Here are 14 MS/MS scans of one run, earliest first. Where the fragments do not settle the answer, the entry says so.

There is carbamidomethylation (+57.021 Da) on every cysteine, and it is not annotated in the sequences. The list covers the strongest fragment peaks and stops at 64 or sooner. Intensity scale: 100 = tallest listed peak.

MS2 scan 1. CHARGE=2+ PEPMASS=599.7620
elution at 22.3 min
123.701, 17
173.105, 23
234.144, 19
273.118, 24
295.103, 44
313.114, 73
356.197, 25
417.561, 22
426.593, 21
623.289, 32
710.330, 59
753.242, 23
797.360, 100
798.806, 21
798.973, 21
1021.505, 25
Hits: {"ESNASSSSAGSSK": 0.90}
Mods: none | Formula: C44H75N15O24 | Order not shown by the fragments: E1-A4, S7-S11, S12-K13
Labelled peaks:
y2 +SK 234.14
y7 623.29
y8 +S 710.33
y9 +S 797.36
b3-H2O 313.11
SNA internal 273.12

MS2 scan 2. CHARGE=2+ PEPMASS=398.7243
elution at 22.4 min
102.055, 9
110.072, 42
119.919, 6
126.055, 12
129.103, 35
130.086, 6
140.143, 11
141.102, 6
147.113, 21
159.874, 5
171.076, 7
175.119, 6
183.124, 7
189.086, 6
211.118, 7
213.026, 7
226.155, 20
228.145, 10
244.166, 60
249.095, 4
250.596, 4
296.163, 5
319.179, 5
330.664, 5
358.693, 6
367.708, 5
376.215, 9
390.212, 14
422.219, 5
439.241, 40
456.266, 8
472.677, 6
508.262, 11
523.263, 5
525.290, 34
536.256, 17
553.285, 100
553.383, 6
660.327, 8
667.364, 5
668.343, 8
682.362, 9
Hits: {"RAPNNPK": 0.75, "anything else": 0.25}
Labelled peaks:
y1 +K 147.11
y2 +P 244.17
b2 +RA 228.15
b4 +PN 439.24
b5 +N 553.29
y1-H2O 129.10
y1-NH3 130.09
y2-H2O 226.16
b2-NH3 211.12
b4-NH3 422.22
b5-NH3 536.26
a5 525.29
parent-NH3 2+ 390.21

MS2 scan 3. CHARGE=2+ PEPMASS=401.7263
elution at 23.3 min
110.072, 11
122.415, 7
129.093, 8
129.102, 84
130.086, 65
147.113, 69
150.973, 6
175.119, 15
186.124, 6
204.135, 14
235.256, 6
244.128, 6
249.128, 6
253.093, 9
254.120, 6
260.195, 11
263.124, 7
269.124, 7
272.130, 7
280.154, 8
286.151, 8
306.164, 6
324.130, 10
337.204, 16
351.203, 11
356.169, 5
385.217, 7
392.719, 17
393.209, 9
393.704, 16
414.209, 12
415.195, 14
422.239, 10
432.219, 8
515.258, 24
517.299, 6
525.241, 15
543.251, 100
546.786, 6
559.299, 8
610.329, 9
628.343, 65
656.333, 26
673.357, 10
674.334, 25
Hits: {"KGNNELK": 0.60, "anything else": 0.40}
Labelled peaks:
y1 +K 147.11
y2 +L 260.20
y6 674.33
b2 +KG 186.12
b4 +NN 414.21
b5 +E 543.25
b5 2+ 272.13
b6 +L 656.33
y1-H2O 129.10
y1-NH3 130.09
b5-H2O 525.24
b5-H2O 2+ 263.12
a5 515.26
a6 628.34
parent-H2O 2+ 392.72
parent-NH3 2+ 393.21

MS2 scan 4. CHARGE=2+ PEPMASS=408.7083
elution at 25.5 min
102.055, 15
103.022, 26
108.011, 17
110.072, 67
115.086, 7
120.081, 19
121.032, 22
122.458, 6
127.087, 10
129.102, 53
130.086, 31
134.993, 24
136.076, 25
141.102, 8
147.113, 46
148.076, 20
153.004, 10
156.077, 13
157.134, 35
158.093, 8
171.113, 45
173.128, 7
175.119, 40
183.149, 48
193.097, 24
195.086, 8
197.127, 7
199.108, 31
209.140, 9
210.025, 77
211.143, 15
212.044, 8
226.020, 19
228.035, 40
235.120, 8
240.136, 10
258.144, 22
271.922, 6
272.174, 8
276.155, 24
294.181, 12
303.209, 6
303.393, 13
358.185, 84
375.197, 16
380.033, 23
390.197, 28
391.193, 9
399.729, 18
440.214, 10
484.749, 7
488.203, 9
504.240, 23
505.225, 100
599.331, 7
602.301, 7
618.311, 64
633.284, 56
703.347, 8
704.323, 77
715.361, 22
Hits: {"TPIDENK": 0.70, "TPIDNEK": 0.15}
Labelled peaks, assuming the first:
y1 +K 147.11
y3 +EN 390.20
y4 +D 505.23
y5 +I 618.31
y6 +P 715.36
y6 2+ 358.19
b2 +TP 199.11
y1-H2O 129.10
y1-NH3 130.09
y4-NH3 488.20
b3-H2O 294.18
a2 171.11
E immonium 102.06

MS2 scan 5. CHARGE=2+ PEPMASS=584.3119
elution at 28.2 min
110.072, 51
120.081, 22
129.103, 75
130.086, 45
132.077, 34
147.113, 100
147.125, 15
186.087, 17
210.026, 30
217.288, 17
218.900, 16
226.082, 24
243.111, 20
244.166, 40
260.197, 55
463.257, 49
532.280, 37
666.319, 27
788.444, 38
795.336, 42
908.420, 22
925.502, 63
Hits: {"NQHENTALLK": 0.80, "anything else": 0.20}
Labelled peaks:
y1 +K 147.11
y2 +L 260.20
y7 788.44
y8 +H 925.50
y8 2+ 463.26
b2 +NQ 243.11
b7 795.34
b8 +L 908.42
y1-H2O 129.10
y1-NH3 130.09
b2-NH3 226.08
H immonium 110.07

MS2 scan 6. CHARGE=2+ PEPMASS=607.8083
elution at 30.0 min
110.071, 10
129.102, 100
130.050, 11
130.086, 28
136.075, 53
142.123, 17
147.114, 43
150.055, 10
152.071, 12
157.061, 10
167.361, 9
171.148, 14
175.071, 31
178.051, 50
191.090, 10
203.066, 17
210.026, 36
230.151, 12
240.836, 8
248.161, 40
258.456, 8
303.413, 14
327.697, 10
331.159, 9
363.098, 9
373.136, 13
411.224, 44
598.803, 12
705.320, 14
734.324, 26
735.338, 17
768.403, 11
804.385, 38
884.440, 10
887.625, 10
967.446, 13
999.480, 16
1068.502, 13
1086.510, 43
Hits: {"KSKSM(ox)EM(ox)LTK": 0.60, "anything else": 0.40}
Labelled peaks:
y1 +K 147.11
y2 +T 248.16
y8 999.48
y9 +S 1086.51
b8 967.45
b9 +T 1068.50
y1-H2O 129.10
y1-NH3 130.09
y2-H2O 230.15
parent-H2O 2+ 598.80

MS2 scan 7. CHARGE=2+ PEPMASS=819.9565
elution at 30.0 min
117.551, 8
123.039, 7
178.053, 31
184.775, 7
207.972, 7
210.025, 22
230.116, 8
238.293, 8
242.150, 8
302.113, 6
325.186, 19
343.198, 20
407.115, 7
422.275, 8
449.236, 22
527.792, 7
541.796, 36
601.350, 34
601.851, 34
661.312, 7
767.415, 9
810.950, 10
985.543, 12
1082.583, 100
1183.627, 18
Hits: unidentified

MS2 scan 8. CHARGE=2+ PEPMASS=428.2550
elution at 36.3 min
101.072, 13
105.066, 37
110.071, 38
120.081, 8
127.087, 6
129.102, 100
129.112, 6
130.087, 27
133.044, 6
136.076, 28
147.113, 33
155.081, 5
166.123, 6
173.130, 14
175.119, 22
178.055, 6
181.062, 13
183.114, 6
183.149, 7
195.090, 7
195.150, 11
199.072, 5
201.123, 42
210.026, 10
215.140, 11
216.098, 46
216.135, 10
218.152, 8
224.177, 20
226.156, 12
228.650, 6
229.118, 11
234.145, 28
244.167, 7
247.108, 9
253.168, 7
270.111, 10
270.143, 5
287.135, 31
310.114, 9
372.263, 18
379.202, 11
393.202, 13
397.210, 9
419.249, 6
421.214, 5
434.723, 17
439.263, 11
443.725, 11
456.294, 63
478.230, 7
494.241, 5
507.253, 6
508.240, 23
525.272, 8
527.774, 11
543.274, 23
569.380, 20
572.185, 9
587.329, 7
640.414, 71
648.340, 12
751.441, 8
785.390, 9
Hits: {"SQALPLAR": 0.65, "anything else": 0.35}
Labelled peaks:
y1 +R 175.12
y4 +PLA 456.29
y4 2+ 228.65
y5 +L 569.38
y6 +A 640.41
b2 +SQ 216.10
b3 +A 287.14
y4-NH3 439.26
y7-NH3 751.44
b2-NH3 199.07
b3-NH3 270.11
parent-H2O 2+ 419.25
Q immonium 101.07
R immonium 129.11
Likely also present: KYADIGHTVSLQYSK [z=4] - y1 147.11, y2 234.15, y3 397.21, b4 478.23, b6 648.34, b7 785.39

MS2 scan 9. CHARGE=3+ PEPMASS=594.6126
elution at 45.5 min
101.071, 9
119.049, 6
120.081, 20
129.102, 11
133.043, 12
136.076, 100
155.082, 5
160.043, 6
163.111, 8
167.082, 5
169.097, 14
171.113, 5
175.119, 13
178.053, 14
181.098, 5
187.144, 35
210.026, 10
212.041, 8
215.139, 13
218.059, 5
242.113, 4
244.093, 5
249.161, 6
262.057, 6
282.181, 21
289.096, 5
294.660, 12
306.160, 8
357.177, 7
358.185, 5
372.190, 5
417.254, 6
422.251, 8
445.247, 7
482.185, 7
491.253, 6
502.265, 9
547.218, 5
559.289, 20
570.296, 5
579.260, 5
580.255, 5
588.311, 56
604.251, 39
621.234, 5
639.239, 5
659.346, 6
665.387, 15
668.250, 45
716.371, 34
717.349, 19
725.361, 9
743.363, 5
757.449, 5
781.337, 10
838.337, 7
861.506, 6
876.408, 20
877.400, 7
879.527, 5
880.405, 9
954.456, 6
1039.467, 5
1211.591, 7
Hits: unassigned

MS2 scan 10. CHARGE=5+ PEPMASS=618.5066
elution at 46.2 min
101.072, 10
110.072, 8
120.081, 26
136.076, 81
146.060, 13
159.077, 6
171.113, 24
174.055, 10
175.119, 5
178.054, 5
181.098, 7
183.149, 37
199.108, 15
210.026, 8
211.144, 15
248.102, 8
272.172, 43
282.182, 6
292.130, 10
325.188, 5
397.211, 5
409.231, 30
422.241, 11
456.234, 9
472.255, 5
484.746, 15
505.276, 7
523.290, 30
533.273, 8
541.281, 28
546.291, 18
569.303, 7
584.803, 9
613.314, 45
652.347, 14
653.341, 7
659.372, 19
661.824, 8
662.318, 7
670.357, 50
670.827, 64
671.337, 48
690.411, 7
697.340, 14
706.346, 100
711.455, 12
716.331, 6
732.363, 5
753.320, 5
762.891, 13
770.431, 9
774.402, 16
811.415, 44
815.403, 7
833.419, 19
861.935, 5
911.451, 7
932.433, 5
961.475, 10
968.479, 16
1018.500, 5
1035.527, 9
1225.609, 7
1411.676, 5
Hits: unknown
Several fragments fit a peptide of similar m/z: TPPAGVFYQGWSATPIANGSLGHDIHHPR [z=5] - y1 175.12, b2 199.11, y2 272.17, y3 409.23, b6 523.29, y4 546.29, y5 659.37, b7 670.36, y6 774.40, b8 833.42, b9 961.48, y8 968.48, b10 1018.50

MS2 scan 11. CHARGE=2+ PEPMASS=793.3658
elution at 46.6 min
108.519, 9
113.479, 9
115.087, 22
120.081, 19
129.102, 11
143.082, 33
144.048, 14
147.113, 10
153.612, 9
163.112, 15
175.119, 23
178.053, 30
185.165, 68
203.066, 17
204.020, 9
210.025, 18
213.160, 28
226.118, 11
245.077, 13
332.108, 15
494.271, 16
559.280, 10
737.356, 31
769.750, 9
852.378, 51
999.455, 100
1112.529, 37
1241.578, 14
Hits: unassigned

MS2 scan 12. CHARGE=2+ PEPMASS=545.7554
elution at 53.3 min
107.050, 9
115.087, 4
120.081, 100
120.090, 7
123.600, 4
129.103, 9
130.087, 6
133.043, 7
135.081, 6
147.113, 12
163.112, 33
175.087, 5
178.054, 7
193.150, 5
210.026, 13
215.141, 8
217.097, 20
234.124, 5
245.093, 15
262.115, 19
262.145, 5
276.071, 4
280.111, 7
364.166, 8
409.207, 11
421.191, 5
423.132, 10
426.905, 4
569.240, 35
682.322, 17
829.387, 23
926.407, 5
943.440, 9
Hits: {"FNFICFDK": 0.98}
Mods: only the fixed ones | Formula: C52H71N11O13S | Order not shown by the fragments: F6-D7
Labelled peaks:
y1 +K 147.11
y3 +FD 409.21
y4 +C 569.24
y5 +I 682.32
y6 +F 829.39
y7 +N 943.44
b2 +FN 262.12
y1-H2O 129.10
y1-NH3 130.09
y7-NH3 926.41
b2-NH3 245.09
a2 234.12
FIC internal 421.19
CFD internal 423.13
F immonium 120.08
C(cam) immonium 133.04

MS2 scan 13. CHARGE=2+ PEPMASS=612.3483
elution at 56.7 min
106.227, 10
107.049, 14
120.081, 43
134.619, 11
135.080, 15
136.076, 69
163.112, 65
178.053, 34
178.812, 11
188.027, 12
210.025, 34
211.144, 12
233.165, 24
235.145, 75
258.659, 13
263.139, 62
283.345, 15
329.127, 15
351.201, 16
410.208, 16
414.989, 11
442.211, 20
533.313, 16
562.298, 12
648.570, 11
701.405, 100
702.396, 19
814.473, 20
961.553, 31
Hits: {"VYFIPACILK": 0.30, "VYFIPACIIK": 0.30, "anything else": 0.40}
Labelled peaks, assuming the first:
y4 533.31
y6 +PA 701.41
y6 2+ 351.20
y8 +FI 961.55
b2 +VY 263.14
b3 +F 410.21
a2 235.15
IP internal 211.14
PAC internal 329.13
IPAC internal 442.21
F immonium 120.08
Y immonium 136.08

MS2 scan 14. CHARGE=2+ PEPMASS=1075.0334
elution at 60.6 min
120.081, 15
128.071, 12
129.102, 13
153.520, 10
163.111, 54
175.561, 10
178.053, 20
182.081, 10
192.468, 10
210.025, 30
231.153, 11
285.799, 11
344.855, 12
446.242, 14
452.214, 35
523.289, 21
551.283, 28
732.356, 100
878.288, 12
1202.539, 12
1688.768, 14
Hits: no peptide assigned

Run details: Enzyme: trypsin. Precursors were fragmented using HCD; instrument: Q Exactive.